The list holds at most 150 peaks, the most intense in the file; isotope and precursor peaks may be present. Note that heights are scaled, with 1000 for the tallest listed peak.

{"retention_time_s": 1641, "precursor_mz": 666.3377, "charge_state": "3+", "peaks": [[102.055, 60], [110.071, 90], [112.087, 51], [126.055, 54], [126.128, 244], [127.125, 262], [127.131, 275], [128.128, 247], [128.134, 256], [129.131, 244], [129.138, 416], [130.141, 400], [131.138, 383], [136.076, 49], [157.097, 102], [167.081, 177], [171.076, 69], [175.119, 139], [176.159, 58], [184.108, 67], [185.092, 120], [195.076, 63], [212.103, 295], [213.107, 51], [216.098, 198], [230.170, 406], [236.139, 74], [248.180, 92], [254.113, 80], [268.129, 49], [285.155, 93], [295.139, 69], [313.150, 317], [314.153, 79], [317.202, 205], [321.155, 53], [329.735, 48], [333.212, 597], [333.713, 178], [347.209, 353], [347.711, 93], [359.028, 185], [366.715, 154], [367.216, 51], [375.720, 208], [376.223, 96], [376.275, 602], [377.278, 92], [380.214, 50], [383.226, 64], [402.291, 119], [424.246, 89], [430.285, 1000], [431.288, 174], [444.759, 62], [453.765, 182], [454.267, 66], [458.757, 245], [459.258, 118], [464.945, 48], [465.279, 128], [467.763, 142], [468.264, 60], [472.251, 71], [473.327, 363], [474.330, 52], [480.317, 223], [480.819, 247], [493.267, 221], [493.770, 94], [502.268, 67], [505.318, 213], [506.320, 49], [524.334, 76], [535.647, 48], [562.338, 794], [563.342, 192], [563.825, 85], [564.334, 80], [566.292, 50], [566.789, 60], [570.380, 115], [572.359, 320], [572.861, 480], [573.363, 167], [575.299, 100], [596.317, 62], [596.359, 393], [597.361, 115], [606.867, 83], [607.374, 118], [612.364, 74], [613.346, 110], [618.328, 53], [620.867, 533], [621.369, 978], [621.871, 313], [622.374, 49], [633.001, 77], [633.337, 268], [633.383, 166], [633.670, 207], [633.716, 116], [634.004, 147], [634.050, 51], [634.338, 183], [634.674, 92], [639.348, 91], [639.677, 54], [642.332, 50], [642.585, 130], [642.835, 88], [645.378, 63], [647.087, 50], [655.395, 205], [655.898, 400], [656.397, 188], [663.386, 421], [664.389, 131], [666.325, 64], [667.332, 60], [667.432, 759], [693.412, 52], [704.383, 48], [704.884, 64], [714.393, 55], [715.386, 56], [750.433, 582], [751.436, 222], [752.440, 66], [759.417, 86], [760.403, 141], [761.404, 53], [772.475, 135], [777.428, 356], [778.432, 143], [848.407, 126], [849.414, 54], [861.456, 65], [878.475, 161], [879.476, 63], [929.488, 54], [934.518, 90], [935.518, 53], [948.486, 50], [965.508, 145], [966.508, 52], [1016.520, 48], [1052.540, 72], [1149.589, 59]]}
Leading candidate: [+229.1629]-SLPS[+79.9663]PGPSSTNTGEK[+229.1629]
Chance of being right: 99%
Runners-up: none found
Mods: a TMT 6/10/11-plex tag on the N-terminus, phosphorylation on S4 and a TMT 6/10/11-plex tag on K15
Calculated mass: 1995.9920 Da
Precursor error: -0.4 ppm
Explained intensity: 42%
Bonds covered: 11 of 14
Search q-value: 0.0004
Order taken from the database: P3-G6
What each peak is: 102.055 [imm(E)], 126.128 [reporter], 127.125 [reporter], 127.131 [reporter], 128.128 [reporter], 128.134 [reporter], 129.131 [reporter], 129.138 [reporter], 130.141 [reporter], 131.138 [reporter], 230.170 [intact tag], 317.202 [b1], 376.275 [y1], 377.278 [y1 isotope], 380.214 [y5-H2O(2+)], 402.291 [a2], 430.285 [b2], 431.288 [b2 isotope], 505.318 [y2], 506.320 [y2 isotope], 562.338 [y3], 563.342 [y3 isotope], 566.292 [y9-H2O(2+)], 566.789 [y9-NH3(2+)], 575.299 [y9(2+)], 596.359 [b4-H3PO4], 597.361 [b4-H3PO4 isotope], 645.378 [y4-H2O], 663.386 [y4], 664.389 [y4 isotope], 693.412 [b5-H3PO4], 750.433 [b6-H3PO4], 751.436 [b6-H3PO4 isotope], 752.440 [b6-H3PO4 2nd isotope], 759.417 [y5-H2O], 760.403 [y5-NH3], 761.404 [y5-NH3 isotope], 777.428 [y5], 778.432 [y5 isotope], 848.407 [b6], 849.414 [b6 isotope], 861.456 [y6-NH3], 878.475 [y6], 879.476 [y6 isotope], 934.518 [b8-H3PO4], 935.518 [b8-H3PO4 isotope], 948.486 [y7-NH3], 965.508 [y7], 966.508 [y7 isotope], 1052.540 [y8], 1149.589 [y9]

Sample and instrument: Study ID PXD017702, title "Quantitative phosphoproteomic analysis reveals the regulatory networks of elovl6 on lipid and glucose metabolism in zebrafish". The sample was obtained from Danio rerio. Recorded for this sample: material: liver; extract: IMAC phosphopeptide enrichment; tmt mix: wild type and elovl6 knockout livers. Digested with trypsin. Tandem mass spectra were obtained on Q Exactive Plus by means of HCD fragmentation.